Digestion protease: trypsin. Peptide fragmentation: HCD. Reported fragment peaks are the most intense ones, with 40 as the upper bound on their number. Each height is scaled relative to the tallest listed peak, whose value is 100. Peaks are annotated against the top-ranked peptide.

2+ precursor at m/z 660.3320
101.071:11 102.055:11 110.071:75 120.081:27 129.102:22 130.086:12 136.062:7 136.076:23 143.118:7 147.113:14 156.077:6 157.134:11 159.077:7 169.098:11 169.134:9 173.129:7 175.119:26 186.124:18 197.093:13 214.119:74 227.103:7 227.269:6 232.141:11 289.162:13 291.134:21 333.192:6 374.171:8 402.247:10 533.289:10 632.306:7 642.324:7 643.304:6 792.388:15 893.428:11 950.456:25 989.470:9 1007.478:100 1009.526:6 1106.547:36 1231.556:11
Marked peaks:
m/z 175.12: y_1 +R
m/z 232.14: y_2 +G
m/z 289.16: y_3 +G
m/z 402.25: y_4 +L
m/z 533.29: y_5 +M
m/z 792.39: y_7 +MQ
m/z 893.43: y_8 +T
m/z 950.46: y_9 +G
m/z 1007.48: y_10 +G
m/z 1106.55: y_11 +V
m/z 214.12: b_2 +VN
m/z 989.47: y_10-H2O
m/z 197.09: b_2-NH3
m/z 186.12: a_2
m/z 159.08: internal GT
m/z 101.07: imm Q
Rank 1: VNVGGTMQMLGGR
Conf.: 99%
Modifications: none; Elemental formula: C53H94N18O17S2; Theoretical neutral mass: 1318.6486 Da; Precursor mass error: +0.7 ppm; Matched intensity: 54%; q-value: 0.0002; Order not shown by the fragments: V1-N2, M7-Q8